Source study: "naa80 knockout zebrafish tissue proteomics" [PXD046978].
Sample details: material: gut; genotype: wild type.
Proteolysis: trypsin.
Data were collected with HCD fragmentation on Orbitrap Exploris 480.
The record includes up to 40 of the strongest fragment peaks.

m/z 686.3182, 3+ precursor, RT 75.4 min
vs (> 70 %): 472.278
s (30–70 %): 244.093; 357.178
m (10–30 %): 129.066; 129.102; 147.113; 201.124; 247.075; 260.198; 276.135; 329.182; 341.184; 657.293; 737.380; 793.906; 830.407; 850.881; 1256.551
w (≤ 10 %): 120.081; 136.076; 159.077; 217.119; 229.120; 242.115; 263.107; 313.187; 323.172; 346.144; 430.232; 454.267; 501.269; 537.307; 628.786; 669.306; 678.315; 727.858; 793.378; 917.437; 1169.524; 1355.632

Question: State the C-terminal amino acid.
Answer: K (lysine).

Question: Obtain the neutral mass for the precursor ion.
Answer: 2055.933 Da = 3 × (m/z − 1.00728).

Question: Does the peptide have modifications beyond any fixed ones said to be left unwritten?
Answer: Yes, the following: carbamidomethylation on C14.

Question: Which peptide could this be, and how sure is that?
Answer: AGDIDMVVSDHSPC(+57.02)TPDLK
Confidence: very strong, 99%

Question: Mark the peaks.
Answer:
m/z 147.113: y1
m/z 260.198: y2
m/z 472.278: y4
m/z 830.407: y7
m/z 917.437: y8
m/z 1169.524: y10
m/z 1256.551: y11
m/z 628.786: y11++
m/z 1355.632: y12
m/z 678.315: y12++
m/z 727.858: y13++
m/z 793.378: y14++
m/z 850.881: y15++
m/z 129.066: b2
m/z 244.093: b3
m/z 357.178: b4
m/z 129.102: y1-H2O
m/z 454.267: y4-H2O
m/z 669.306: y12-H2O++
m/z 329.182: a4
m/z 201.124: int. DI-CO
m/z 229.120: int. DI
m/z 247.075: int. DM
m/z 346.144: int. DMV